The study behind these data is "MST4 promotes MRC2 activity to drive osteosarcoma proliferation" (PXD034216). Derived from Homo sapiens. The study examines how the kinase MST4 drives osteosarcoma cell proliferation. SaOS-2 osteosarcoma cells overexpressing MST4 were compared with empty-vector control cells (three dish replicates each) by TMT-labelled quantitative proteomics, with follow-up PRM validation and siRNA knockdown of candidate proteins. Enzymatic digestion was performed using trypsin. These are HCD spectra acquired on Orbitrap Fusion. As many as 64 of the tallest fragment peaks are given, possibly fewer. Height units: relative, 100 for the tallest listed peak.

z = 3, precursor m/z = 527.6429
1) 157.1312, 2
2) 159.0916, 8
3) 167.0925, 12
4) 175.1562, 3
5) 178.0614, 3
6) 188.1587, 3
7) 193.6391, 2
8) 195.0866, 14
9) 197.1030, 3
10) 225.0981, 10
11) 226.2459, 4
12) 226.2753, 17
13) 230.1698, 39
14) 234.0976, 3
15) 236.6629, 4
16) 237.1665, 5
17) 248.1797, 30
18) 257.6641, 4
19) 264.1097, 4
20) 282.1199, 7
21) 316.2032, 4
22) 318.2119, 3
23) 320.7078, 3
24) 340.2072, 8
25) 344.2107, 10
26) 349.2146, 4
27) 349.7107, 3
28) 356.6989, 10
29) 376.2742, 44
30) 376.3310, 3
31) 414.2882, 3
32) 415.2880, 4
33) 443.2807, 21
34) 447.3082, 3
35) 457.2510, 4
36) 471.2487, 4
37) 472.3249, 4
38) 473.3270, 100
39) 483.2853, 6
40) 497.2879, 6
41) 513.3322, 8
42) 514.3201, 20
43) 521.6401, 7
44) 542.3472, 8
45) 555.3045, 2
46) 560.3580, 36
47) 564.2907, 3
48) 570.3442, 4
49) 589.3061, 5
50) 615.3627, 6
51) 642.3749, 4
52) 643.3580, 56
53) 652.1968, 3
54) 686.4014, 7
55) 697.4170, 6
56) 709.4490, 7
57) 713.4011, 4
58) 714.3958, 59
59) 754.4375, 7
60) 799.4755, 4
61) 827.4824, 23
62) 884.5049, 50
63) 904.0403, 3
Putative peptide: (tmt)-NVAEALGHSPK(tmt)
How sure: high
Close rivals: n/a
Monoisotopic mass: 1579.9088 Da | Precursor mass error: -1.2 ppm | Explained intensity: 76% | Protein: Interferon regulatory factor 2-binding protein 1 (IRF2BP1, Q8IU81) | Protein positions: 428-438 | Species: Homo sapiens | Measured neutral mass: 1579.907 Da
Marked peaks: 167.09 [internal GH-CO], 195.09 [internal GH], 197.10 [internal HS-CO], 225.10 [internal HS], 230.17 [whole tag], 237.17 [y2++], 264.11 [internal GHS-H2O], 282.12 [internal GHS], 340.21 [y4-H2O++], 344.21 [b1], 349.21 [y4++], 376.27 [y1], 415.29 [a2], 443.28 [b2], 473.33 [y2], 497.29 [b3-NH3], 514.32 [b3], 521.64 [precursor-H2O+++], 542.35 [y3-H2O], 560.36 [y3], 615.36 [a4], 643.36 [b4], 686.40 [a5], 697.42 [y4], 714.40 [b5], 754.44 [y5], 827.48 [b6], 884.50 [b7]